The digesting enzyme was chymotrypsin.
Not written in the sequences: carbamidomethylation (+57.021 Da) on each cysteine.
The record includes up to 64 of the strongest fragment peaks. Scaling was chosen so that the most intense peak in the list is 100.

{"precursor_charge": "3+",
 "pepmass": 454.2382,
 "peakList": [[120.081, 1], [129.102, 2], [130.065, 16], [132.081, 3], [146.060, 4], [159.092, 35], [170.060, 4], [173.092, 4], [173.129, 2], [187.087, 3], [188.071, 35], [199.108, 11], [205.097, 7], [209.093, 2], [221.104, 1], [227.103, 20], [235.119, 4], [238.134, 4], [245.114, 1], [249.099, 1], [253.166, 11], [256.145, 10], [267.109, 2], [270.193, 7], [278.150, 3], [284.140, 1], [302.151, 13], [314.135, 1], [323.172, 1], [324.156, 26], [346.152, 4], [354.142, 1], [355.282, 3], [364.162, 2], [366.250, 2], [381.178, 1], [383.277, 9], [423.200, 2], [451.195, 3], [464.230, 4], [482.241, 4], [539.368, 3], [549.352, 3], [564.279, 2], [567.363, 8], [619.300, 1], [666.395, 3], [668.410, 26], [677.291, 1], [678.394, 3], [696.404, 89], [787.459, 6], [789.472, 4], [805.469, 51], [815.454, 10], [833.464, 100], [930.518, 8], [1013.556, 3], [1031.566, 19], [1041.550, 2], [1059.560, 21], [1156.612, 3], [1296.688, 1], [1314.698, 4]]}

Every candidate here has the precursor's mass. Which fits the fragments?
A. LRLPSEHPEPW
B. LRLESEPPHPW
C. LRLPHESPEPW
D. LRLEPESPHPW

Candidate A. Match counts for b and y ions: 10 for A, 6 for B, 8 for C and 6 for D.

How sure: confident
Annotated peaks: 833.464: b7, 696.404: b6, 805.469: a7, 159.092: imm(W), 324.156: internal PEP, 668.410: a6, 1059.560: b9, 227.103: internal PE, 1031.566: a9, 302.151: y2, 199.108: internal PE-CO, 253.166: b2-NH3, 815.454: b7-H2O, 383.277: b3, 930.518: b8, 567.363: b5, 205.097: y1, 270.193: b2, 235.119: internal HP, 346.152: internal EHP-H2O, 678.394: b6-H2O, 549.352: b5-H2O, 187.087: y1-H2O, 539.368: a5, 355.282: a3, 1156.612: b10, 451.195: internal PSEH, 1041.550: b9-H2O, 267.109: internal EH, 364.162: internal EHP, 209.093: internal PE-H2O, 366.250: b3-NH3, 314.135: internal PSE, 284.140: y2-H2O, 677.291: internal PSEHPE, 249.099: internal EH-H2O, 354.142: internal SEH